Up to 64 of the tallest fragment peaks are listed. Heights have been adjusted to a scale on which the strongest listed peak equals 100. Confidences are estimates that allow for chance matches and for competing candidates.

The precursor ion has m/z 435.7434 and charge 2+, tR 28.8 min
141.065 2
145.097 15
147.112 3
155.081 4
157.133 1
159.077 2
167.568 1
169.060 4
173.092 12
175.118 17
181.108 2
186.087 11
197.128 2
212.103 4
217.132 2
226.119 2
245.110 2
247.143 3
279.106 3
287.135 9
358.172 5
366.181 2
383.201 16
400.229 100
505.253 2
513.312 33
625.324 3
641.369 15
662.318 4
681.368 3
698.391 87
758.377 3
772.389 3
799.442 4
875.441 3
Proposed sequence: ATGQIPQR (confidence 0.99)
Chemical formula: C36H63N13O12; Monoisotopic mass: 869.4719 Da; Precursor mass error: +0.4 ppm; Intensity explained: 89%; Bonds covered: 6 of 7; Stretches of unproven order: P6-Q7
Annotated peaks:
y1: 175.118
y3: 400.229
y4: 513.312
y5: 641.369
y6: 698.391
y7: 799.442
b2: 173.092
b4: 358.172
y3-NH3: 383.201
y6-NH3: 681.368
b2-H2O: 155.081
b3-H2O: 212.103
a2: 145.097
int. TG-H2O: 141.065
int. TG: 159.077
int. GQ: 186.087
int. PQ: 226.119
int. TGQ: 287.135

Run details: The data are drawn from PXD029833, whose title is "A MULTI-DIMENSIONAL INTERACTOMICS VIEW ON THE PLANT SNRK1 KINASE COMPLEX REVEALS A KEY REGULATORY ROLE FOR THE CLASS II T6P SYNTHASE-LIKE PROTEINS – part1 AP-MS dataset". This one is from Arabidopsis thaliana. The peptides come from proteins digested with trypsin.